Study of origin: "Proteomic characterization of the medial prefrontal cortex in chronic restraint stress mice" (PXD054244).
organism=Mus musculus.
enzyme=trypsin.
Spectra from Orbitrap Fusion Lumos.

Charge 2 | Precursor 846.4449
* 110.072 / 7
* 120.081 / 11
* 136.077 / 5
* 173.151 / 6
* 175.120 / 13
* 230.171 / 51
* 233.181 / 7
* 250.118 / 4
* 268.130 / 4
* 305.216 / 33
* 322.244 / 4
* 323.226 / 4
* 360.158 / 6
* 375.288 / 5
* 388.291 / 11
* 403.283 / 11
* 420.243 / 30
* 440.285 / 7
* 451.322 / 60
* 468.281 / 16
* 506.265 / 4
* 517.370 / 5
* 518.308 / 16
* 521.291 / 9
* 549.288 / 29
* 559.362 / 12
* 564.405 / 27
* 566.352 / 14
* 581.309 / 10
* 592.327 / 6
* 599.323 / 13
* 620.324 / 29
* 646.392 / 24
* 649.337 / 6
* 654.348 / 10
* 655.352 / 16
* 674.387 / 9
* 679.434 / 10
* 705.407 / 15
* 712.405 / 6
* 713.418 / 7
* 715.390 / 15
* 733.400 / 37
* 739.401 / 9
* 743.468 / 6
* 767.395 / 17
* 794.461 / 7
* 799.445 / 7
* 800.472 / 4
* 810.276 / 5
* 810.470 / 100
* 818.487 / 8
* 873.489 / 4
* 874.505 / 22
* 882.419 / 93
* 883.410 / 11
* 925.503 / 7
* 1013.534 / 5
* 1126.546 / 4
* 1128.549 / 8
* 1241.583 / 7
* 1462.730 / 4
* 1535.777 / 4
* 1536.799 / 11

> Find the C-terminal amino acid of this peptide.
K, lysine.

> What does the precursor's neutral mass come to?
M = (m/z − 1.00728) × 2 = 1690.875 Da.

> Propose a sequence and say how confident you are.
(tmtpro)-DEAFDPFDK(tmtpro) (confidence 99%)

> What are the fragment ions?
120.08 is Imm-F, 305.22 is whole tag, 360.16 is FDP internal, 420.24 is b1, 451.32 is y1, 521.29 is a2, 549.29 is b2, 566.35 is y2, 592.33 is a3, 620.32 is b3, 713.42 is y3, 739.40 is a4, 767.40 is b4, 810.47 is y4, 882.42 is b5, 925.50 is y5, 1126.55 is b7, 1241.58 is b8